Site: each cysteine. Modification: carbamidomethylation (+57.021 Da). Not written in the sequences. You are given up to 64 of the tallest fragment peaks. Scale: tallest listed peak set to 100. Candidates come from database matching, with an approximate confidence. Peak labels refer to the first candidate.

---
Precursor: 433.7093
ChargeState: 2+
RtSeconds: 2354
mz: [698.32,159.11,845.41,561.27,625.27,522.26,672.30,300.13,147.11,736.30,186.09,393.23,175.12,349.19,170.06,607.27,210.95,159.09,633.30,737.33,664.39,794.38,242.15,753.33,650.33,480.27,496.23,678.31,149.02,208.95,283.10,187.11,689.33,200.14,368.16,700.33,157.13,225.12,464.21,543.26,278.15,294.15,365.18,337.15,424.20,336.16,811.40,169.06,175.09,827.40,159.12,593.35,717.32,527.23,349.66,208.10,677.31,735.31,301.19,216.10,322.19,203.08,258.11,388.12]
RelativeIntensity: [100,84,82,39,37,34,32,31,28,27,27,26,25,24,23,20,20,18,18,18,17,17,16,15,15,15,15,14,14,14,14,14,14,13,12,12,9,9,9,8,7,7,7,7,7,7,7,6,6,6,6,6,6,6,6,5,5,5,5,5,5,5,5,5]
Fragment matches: 147.11: y1, 294.15: y2, 365.18: y3, 496.23: y4, 625.27: y5, 753.33: y6, 242.15: b2, 301.19: y3-CH4SO, 561.27: y5-CH4SO, 735.31: y6-H2O, 736.30: y6-NH3, 368.16: y6-H2O^2+, 225.12: b2-NH3
Assignment: LQEMAM[Oxidation]K
Conf.: likely, 75%
Lower-ranked matches: LQEM[Oxidation]AMK [long shot, 25%]
Positional isomers that this scan does not fully resolve.

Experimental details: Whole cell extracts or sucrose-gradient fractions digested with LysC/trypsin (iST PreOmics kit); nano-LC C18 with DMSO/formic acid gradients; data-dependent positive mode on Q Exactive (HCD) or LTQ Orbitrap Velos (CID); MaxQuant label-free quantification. Conditions of this sample: organism: Bdellovibrio bacteriovorus; material: cells; extract: whole cell extract; method: Q Exactive, HCD, 120 min gradient. Protease used: trypsin. Precursors were fragmented using HCD.